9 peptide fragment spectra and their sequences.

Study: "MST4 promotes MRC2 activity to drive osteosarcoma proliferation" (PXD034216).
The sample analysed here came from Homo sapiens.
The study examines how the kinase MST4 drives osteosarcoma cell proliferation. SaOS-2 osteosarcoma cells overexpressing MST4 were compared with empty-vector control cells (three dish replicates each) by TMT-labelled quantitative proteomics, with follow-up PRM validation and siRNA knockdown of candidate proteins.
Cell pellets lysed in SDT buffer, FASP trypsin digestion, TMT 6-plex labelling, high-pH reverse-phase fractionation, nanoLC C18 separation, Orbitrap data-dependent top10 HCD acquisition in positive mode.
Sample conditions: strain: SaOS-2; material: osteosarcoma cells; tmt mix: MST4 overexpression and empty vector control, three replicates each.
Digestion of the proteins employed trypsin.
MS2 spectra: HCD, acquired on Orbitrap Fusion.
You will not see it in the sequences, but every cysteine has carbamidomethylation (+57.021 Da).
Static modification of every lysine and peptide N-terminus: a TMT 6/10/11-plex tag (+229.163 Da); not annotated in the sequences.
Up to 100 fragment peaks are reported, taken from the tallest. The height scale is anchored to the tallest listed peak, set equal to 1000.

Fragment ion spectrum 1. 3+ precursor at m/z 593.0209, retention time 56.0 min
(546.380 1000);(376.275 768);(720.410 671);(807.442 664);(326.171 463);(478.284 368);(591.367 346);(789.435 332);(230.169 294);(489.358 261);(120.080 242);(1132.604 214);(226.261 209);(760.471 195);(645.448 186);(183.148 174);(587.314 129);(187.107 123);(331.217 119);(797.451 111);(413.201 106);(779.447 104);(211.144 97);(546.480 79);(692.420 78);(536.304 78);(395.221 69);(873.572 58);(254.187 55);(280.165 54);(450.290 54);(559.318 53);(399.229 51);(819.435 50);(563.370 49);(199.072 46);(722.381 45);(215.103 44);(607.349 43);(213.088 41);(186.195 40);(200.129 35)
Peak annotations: 376.28 -> y(1), 489.36 -> y(2), 546.38 -> y(3), 645.45 -> y(4), 760.47 -> y(5), 331.22 -> b(1), 478.28 -> b(2), 591.37 -> b(3), 720.41 -> b(4), 807.44 -> b(5), 1132.60 -> b(8), 789.44 -> b(5)-H2O, 450.29 -> a(2), 563.37 -> a(3), 692.42 -> a(4), 779.45 -> a(5), 183.15 -> internal PL-CO, 187.11 -> internal DV-CO, 211.14 -> internal PL, 215.10 -> internal DV, 326.17 -> internal PLD, 413.20 -> internal SPLD, 120.08 -> F immonium, 230.17 -> cleaved tag
What it could be:
1. TFLESPLDVGIK [0.99]
Mass error: -1.7 ppm; Source protein: Rap guanine nucleotide exchange factor 6 (RAPGEF6, Q8TEU7); Position in protein: 449-460; Taxon: Homo sapiens; Precursor neutral mass: 1776.041 Da; Order taken from the database: P6-L7

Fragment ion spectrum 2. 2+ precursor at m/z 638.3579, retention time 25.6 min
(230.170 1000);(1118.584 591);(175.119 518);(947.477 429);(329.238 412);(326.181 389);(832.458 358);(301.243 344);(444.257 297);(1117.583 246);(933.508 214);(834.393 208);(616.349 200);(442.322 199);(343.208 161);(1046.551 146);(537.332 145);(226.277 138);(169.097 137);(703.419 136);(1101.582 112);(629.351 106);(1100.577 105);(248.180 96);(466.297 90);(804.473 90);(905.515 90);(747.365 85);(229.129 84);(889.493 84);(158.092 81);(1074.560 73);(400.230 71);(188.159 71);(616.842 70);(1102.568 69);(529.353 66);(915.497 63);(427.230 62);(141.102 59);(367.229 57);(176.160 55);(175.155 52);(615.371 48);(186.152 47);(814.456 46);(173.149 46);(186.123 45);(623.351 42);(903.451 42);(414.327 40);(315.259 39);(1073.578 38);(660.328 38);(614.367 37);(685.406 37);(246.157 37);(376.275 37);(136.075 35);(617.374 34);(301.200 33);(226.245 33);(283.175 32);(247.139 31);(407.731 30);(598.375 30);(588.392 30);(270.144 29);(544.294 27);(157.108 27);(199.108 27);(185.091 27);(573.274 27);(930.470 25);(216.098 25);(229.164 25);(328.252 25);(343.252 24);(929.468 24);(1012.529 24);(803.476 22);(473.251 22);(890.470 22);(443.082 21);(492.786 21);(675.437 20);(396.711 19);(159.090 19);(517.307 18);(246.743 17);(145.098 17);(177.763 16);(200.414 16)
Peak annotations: 175.12 -> y(1), 246.16 -> y(2), 343.21 -> y(3), 444.26 -> y(4), 660.33 -> y(6), 747.37 -> y(7), 834.39 -> y(8), 947.48 -> y(9), 329.24 -> b(1), 442.32 -> b(2), 529.35 -> b(3), 703.42 -> b(5), 832.46 -> b(6), 933.51 -> b(7), 157.11 -> y(1)-H2O, 158.09 -> y(1)-NH3, 229.13 -> y(2)-NH3, 326.18 -> y(3)-NH3, 427.23 -> y(4)-NH3, 929.47 -> y(9)-H2O, 598.38 -> b(4)-H2O, 685.41 -> b(5)-H2O, 814.46 -> b(6)-H2O, 915.50 -> b(7)-H2O, 301.24 -> a(1), 414.33 -> a(2), 905.52 -> a(7), 629.35 -> precursor-H2O++, 141.10 -> internal PA-CO, 169.10 -> internal PA, 199.11 -> internal TP, 270.14 -> internal TPA, 230.17 -> cleaved tag, 930.47 -> y(9)-H2O isotope
What it could be:
1. VLSSSETPAR [0.99]
Mass error: -1.6 ppm; Source protein: Histone deacetylase 7 (HDAC7, Q8WUI4); Position in protein: 505-514; Taxon: Homo sapiens; Precursor neutral mass: 1274.701 Da; Order taken from the database: none

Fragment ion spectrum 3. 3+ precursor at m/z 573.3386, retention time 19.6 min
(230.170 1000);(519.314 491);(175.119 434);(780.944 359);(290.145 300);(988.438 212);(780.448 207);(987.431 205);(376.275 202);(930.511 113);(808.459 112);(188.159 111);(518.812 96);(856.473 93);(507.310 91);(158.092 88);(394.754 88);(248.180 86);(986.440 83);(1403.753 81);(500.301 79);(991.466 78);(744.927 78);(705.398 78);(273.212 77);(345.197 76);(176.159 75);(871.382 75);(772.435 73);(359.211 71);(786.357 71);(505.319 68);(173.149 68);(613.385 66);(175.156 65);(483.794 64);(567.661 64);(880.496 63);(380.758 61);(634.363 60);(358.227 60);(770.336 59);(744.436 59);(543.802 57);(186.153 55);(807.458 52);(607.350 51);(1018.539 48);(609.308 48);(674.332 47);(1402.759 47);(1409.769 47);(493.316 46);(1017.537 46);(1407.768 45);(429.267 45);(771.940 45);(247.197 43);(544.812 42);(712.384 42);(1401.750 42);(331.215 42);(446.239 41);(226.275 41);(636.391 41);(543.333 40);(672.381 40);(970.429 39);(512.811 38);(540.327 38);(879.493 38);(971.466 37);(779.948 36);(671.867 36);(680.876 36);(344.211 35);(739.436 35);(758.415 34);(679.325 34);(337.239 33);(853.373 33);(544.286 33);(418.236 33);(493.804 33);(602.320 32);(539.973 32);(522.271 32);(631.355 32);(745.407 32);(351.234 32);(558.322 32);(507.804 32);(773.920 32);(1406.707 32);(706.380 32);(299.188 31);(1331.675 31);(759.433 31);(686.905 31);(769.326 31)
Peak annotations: 376.28 -> y(1), 505.32 -> y(2), 634.36 -> y(3), 705.40 -> y(4), 930.51 -> y(6), 1017.54 -> y(7), 344.21 -> b(1), 351.23 -> b(2)++, 394.75 -> b(3)++, 507.31 -> b(5)++, 607.35 -> b(7)++, 671.87 -> b(8)++, 567.66 -> precursor-NH3+++, 230.17 -> cleaved tag, 1018.54 -> y(7) isotope
What it could be:
1. NKSPQAEEK [0.90]
Mass error: -2.3 ppm; Source protein: DnaJ homolog subfamily B member 4 (DNAJB4, Q9UDY4); Position in protein: 36-44; Taxon: Homo sapiens; Precursor neutral mass: 1716.994 Da; Order taken from the database: P4-Q5

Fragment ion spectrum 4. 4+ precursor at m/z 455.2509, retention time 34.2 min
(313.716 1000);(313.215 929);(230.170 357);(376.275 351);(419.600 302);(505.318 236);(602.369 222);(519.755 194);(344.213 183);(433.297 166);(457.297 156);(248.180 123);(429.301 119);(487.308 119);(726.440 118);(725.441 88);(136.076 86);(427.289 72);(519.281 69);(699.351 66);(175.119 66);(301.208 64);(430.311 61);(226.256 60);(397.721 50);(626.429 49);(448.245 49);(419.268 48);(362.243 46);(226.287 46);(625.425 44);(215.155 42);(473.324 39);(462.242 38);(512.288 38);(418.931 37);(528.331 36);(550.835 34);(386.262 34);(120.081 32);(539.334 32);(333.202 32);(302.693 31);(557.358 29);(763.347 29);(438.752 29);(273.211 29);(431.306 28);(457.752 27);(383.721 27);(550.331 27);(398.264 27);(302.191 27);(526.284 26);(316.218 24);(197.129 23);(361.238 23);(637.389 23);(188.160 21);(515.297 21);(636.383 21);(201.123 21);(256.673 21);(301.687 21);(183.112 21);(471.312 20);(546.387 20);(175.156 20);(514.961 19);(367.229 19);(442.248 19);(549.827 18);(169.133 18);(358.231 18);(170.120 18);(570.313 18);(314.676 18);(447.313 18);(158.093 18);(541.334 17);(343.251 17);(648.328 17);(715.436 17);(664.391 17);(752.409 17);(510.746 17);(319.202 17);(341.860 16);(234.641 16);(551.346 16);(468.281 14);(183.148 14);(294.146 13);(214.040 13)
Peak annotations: 376.28 -> y(1), 433.30 -> y(2), 546.39 -> y(3), 358.23 -> b(1), 471.31 -> b(2), 528.33 -> b(3), 333.20 -> b(4)++, 397.72 -> b(5)++, 462.24 -> b(6)++, 519.76 -> b(7)++, 510.75 -> b(7)-H2O++, 136.08 -> Y immonium, 230.17 -> cleaved tag
What it could be:
1. QLGHEEDYALGK [0.90]
Mass error: +1.1 ppm; Precursor neutral mass: 1816.974 Da; Order taken from the database: Y8-A9

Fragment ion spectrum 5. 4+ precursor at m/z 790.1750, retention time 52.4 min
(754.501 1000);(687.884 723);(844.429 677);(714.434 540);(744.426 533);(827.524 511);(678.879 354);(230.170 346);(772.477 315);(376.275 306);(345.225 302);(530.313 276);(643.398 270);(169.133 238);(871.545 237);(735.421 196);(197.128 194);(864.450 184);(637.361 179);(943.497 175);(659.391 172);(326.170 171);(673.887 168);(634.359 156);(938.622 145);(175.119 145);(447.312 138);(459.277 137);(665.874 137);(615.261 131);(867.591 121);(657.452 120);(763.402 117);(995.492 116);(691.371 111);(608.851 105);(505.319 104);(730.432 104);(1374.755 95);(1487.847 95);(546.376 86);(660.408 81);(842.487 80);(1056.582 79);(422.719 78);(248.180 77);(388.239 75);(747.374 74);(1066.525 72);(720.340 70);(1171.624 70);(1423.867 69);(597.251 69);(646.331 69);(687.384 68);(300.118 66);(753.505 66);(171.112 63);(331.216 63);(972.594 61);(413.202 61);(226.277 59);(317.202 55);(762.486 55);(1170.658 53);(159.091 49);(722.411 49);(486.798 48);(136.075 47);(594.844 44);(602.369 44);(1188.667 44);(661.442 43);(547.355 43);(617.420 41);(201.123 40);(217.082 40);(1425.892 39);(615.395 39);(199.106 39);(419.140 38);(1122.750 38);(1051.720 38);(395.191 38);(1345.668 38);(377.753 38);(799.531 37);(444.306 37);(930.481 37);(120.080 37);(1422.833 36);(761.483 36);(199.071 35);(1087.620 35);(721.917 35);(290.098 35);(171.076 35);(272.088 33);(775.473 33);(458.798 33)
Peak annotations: 175.12 -> y(1), 345.23 -> y(3), 646.33 -> y(5), 747.37 -> y(6), 844.43 -> y(7), 422.72 -> y(7)++, 943.50 -> y(8), 1056.58 -> y(9), 1345.67 -> y(12), 331.22 -> b(1), 458.80 -> b(4)++, 608.85 -> b(7)++, 637.36 -> b(8)++, 1374.76 -> b(9), 687.88 -> b(9)++, 1487.85 -> b(10), 744.43 -> b(10)++, 842.49 -> b(12)++, 678.88 -> b(9)-H2O++, 735.42 -> b(10)-H2O++, 272.09 -> internal SSD-H2O, 290.10 -> internal SSD, 326.17 -> internal PVE, 413.20 -> internal PVES, 419.14 -> internal ESSD, 615.26 -> internal PVESSD, 159.09 -> W immonium, 230.17 -> cleaved tag
What it could be:
1. TKVENGEGTIPVESSDIVPTWDGIR [0.99]
Mass error: +0.0 ppm; Source protein: Double-stranded RNA-specific adenosine deaminase (ADAR, P55265); Position in protein: 1002-1026; Taxon: Homo sapiens; Precursor neutral mass: 3156.671 Da; Order taken from the database: K2-E4, N5-E7, P11-V12, S14-D16, W21-D22, G23-I24

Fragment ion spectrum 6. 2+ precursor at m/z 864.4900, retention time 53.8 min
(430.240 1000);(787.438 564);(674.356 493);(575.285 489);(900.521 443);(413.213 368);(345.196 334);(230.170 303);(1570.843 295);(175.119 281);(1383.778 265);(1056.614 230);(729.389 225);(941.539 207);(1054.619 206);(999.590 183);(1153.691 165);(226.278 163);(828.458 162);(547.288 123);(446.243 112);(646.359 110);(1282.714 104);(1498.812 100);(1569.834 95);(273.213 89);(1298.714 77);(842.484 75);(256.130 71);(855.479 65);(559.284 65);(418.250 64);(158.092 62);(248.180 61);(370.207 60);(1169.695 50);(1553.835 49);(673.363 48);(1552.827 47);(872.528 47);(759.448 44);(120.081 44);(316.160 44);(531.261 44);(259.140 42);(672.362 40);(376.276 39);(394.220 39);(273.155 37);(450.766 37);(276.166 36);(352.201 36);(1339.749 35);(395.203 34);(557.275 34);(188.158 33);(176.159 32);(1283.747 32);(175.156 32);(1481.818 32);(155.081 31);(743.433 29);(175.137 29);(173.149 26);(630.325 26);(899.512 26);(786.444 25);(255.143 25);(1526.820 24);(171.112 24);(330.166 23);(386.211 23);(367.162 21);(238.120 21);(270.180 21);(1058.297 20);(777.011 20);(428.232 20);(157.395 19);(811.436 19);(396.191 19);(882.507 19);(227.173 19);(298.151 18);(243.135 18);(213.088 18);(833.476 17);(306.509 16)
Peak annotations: 175.12 -> y(1), 276.17 -> y(2), 430.24 -> y(4), 559.28 -> y(5), 672.36 -> y(6), 729.39 -> y(7), 828.46 -> y(8), 941.54 -> y(9), 1054.62 -> y(10), 1153.69 -> y(11), 1383.78 -> y(13), 345.20 -> b(1), 446.24 -> b(2), 575.29 -> b(3), 674.36 -> b(4), 787.44 -> b(5), 900.52 -> b(6), 999.59 -> b(7), 1056.61 -> b(8), 1169.70 -> b(9), 158.09 -> y(1)-NH3, 259.14 -> y(2)-NH3, 316.16 -> y(3)-NH3, 413.21 -> y(4)-NH3, 811.44 -> y(8)-NH3, 428.23 -> b(2)-H2O, 557.28 -> b(3)-H2O, 882.51 -> b(6)-H2O, 418.25 -> a(2), 547.29 -> a(3), 646.36 -> a(4), 759.45 -> a(5), 872.53 -> a(6), 855.48 -> precursor-H2O++, 155.08 -> internal PG, 171.11 -> internal GL, 227.17 -> internal LL, 238.12 -> internal PGT-H2O, 243.14 -> internal LE, 256.13 -> internal PGT, 270.18 -> internal LVG, 330.17 -> internal TEV, 230.17 -> cleaved tag
What it could be:
1. DTEVLLVGLEPGTR [0.99]
Mass error: -0.8 ppm; Source protein: Receptor-type tyrosine-protein phosphatase eta (PTPRJ, Q12913); Position in protein: 327-340; Taxon: Homo sapiens; Precursor neutral mass: 1726.965 Da; Order taken from the database: P11-G12

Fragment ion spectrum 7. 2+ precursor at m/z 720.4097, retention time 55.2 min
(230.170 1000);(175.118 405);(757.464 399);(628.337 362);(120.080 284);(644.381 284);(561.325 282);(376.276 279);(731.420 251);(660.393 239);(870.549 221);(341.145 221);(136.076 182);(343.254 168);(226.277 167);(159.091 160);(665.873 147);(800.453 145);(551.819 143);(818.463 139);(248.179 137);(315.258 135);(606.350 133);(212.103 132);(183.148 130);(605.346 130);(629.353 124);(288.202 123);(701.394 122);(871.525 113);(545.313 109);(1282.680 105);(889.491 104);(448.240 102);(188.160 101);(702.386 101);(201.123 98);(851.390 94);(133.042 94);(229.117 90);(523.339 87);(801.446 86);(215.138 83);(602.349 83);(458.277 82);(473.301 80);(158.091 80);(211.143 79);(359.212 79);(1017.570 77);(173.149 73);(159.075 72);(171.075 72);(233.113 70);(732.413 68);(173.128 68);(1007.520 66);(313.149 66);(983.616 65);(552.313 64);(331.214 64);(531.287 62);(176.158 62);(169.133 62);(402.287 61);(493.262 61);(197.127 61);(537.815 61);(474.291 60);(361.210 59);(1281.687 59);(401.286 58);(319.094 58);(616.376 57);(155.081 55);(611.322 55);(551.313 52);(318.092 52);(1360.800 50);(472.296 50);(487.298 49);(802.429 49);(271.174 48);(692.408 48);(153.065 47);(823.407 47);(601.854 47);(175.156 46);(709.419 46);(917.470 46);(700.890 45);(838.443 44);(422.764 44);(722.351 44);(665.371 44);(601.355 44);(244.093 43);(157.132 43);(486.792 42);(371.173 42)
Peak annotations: 376.28 -> y(1), 523.34 -> y(2), 709.42 -> y(3), 343.25 -> b(1), 474.29 -> b(2), 602.35 -> b(3), 917.47 -> b(5), 315.26 -> a(1), 120.08 -> F immonium, 159.09 -> W immonium, 230.17 -> cleaved tag
What it could be:
1. LMQEWFK [0.90]
Mass error: +0.0 ppm; Source protein: [F-actin]-monooxygenase MICAL3 (MICAL3, Q7RTP6); Position in protein: 1893-1899; Taxon: Homo sapiens; Precursor neutral mass: 1438.805 Da; Order taken from the database: none

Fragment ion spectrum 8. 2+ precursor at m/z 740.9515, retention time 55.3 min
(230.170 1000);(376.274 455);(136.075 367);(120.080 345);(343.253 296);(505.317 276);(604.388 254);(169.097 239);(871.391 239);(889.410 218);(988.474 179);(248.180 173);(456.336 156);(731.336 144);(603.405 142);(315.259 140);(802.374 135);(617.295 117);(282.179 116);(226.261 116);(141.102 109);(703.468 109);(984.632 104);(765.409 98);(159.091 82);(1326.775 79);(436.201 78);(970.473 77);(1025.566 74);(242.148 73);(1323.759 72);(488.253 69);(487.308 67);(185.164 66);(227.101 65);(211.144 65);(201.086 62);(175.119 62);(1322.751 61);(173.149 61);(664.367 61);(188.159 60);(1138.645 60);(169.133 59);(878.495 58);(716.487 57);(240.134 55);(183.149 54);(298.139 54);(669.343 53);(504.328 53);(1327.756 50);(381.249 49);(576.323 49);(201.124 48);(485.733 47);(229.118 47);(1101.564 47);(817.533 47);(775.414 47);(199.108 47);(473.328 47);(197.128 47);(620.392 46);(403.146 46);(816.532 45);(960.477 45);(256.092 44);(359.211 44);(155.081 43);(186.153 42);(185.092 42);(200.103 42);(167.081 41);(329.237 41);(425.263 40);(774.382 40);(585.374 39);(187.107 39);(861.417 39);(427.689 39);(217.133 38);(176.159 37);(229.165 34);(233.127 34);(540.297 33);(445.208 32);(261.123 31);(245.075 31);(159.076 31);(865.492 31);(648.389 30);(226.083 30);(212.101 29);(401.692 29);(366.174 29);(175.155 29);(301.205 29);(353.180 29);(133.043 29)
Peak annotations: 376.27 -> y(1), 504.33 -> y(2), 664.37 -> y(3), 765.41 -> y(4), 878.50 -> y(5), 1025.57 -> y(6), 1138.65 -> y(7), 343.25 -> b(1), 456.34 -> b(2), 603.41 -> b(3), 716.49 -> b(4), 817.53 -> b(5), 487.31 -> y(2)-NH3, 315.26 -> a(1), 120.08 -> F immonium, 133.04 -> C(cam) immonium, 230.17 -> cleaved tag
What it could be:
1. LLFLTCQK [0.99]
Mass error: -0.3 ppm; Source protein: Kinetochore-associated protein 1 (KNTC1, P50748); Position in protein: 1102-1109; Taxon: Homo sapiens; Precursor neutral mass: 1479.888 Da; Order taken from the database: none

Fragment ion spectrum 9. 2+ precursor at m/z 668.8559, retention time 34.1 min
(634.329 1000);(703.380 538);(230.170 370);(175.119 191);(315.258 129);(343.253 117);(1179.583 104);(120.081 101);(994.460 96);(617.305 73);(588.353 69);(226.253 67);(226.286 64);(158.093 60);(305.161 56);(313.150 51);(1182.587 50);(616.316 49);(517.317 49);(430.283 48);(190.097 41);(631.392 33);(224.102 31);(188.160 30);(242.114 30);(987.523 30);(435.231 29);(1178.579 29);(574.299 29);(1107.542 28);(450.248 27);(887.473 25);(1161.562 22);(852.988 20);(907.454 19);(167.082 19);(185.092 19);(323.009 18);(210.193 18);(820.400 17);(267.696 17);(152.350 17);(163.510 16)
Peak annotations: 175.12 -> y(1), 450.25 -> y(4), 634.33 -> y(6), 820.40 -> y(8), 994.46 -> y(10), 343.25 -> b(1), 430.28 -> b(2), 517.32 -> b(3), 588.35 -> b(4), 703.38 -> b(5), 887.47 -> b(7), 158.09 -> y(1)-NH3, 305.16 -> y(2)-NH3, 616.32 -> y(6)-H2O, 617.31 -> y(6)-NH3, 315.26 -> a(1), 167.08 -> internal PS-H2O, 185.09 -> internal PS, 224.10 -> internal PSG-H2O, 242.11 -> internal PSG, 313.15 -> internal PSGA, 120.08 -> F immonium, 230.17 -> cleaved tag
What it could be:
1. ISSADPSGAFR [0.99]
Mass error: -1.0 ppm; Source protein: Laminin subunit beta-3 (LAMB3, Q13751); Position in protein: 706-716; Taxon: Homo sapiens; Precursor neutral mass: 1335.697 Da; Order taken from the database: P6-S7, G8-F10